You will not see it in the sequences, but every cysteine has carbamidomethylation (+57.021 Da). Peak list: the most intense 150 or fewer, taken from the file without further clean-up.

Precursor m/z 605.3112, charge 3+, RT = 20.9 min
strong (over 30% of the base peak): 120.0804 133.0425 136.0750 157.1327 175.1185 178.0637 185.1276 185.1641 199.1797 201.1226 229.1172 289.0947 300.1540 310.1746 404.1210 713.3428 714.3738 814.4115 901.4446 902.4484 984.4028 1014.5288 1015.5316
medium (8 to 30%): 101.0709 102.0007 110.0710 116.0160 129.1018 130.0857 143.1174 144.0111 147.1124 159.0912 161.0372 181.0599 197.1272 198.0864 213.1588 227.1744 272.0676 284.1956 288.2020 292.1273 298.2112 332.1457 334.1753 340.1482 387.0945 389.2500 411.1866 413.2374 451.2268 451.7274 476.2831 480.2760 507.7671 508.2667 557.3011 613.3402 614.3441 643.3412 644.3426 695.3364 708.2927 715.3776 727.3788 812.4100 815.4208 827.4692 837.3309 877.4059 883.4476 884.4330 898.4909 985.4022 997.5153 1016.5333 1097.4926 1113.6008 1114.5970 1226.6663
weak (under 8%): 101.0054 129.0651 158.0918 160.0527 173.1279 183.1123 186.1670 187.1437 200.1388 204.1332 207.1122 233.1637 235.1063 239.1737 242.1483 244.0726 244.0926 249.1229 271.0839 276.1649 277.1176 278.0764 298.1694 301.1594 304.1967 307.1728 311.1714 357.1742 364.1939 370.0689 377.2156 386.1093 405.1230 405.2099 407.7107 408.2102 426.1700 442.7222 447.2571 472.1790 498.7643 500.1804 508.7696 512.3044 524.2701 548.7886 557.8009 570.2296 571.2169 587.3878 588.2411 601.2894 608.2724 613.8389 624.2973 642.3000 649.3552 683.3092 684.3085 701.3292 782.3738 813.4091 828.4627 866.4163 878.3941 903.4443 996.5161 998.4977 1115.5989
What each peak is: 175.1185 is y1; 276.1649 is y2; 389.2500 is y3; 476.2831 is y4; 613.3402 is y5; 307.1728 is y5++; 727.3788 is y6; 364.1939 is y6++; 814.4115 is y7; 407.7107 is y7++; 901.4446 is y8; 451.2268 is y8++; 1014.5288 is y9; 507.7671 is y9++; 1113.6008 is y10; 557.3011 is y10++; 1226.6663 is y11; 649.3552 is y12++; 289.0947 is b2; 404.1210 is b3; 588.2411 is b5; 701.3292 is b6; 713.3428 is b13++; 158.0918 is y1-NH3; 298.1694 is y5-H2O++; 996.5161 is y9-H2O; 997.5153 is y9-NH3; 498.7643 is y9-H2O++; 548.7886 is y10-NH3++; 271.0839 is b2-H2O; 272.0676 is b2-NH3; 386.1093 is b3-H2O; 387.0945 is b3-NH3; 500.1804 is b4-NH3; 570.2296 is b5-H2O; 571.2169 is b5-NH3; 683.3092 is b6-H2O; 782.3738 is b7-H2O; 133.0425 is a1; 284.1956 is internal ALV; 298.2112 is internal LAL; 300.1540 is internal DLA; 357.1742 is internal QDL; 413.2374 is internal DLAL; 426.1700 is internal SSNH; 101.0709 is imm. Q; 110.0710 is imm. H; 301.1594 is internal DLA 13C; 405.1230 is b3 13C; 408.2102 is y7++ 13C; 451.7274 is y8++ 13C; 508.2667 is y9++ 13C; 508.7696 is y9++ 13C2; 557.8009 is y10++ 13C; 614.3441 is y5 13C; 684.3085 is b6-H2O 13C; 815.4208 is y7 13C; 902.4484 is y8 13C; 903.4443 is y8 13C2; 1015.5316 is y9 13C; 1016.5333 is y9 13C2; 1114.5970 is y10 13C; 1115.5989 is y10 13C2
Ranked matches: {"CQDLALVLSSNHSLTR": "very high"}
Modifications: only the fixed ones
Calculated mass: 1812.9152 Da
Share of listed intensity explained: 47%
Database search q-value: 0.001
From protein: NACHT, LRR and PYD domains-containing protein 3 (Nlrp3, Q8R4B8)
Location: 841-856
Precursor neutral mass: 1812.912 Da

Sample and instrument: organism=Mus musculus. Proteins were proteolysed with trypsin. MS/MS on Q Exactive HF, fragmentation by HCD.